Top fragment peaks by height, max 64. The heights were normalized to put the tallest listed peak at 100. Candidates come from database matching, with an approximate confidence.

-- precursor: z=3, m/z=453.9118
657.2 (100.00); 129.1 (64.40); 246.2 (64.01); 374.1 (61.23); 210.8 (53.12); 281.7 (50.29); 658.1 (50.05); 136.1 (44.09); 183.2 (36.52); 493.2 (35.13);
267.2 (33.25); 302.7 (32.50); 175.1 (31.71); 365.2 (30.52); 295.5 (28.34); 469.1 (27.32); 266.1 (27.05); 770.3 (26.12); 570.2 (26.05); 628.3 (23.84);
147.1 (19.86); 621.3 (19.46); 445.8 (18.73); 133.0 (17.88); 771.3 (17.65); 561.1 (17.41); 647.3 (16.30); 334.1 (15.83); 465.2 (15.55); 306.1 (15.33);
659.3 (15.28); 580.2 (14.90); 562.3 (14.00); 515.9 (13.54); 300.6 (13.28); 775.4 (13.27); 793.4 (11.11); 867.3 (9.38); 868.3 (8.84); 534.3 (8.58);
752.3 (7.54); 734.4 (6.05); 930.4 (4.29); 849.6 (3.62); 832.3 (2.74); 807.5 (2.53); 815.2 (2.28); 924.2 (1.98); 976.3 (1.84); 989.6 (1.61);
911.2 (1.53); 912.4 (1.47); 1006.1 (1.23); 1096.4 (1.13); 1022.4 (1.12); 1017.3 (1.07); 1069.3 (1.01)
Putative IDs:
  KHGAVPLSTYMR | 99%
Modified residues: none | Theoretical neutral mass: 1358.7129 Da | Precursor error: +0.5 ppm | Explained intensity: 37% | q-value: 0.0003 | Observed mass: 1358.714 Da
Identified fragments: y1 (175.1); y2 (306.1); y3 (469.1); y4 (570.2); y5 (657.2); y6 (770.3); y7 (867.3); b2 (266.1); b5 (493.2); b6++ (295.5); y6-H2O (752.3); a5 (465.2); Imm-Y (136.1); y5 13C (658.1)

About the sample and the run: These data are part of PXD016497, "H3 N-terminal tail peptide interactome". Taxonomy: Xenopus laevis. The digestion used trypsin. Note that the data were acquired on Orbitrap Fusion with HCD fragmentation. Expect fragment mass errors of up to 0.5 m/z.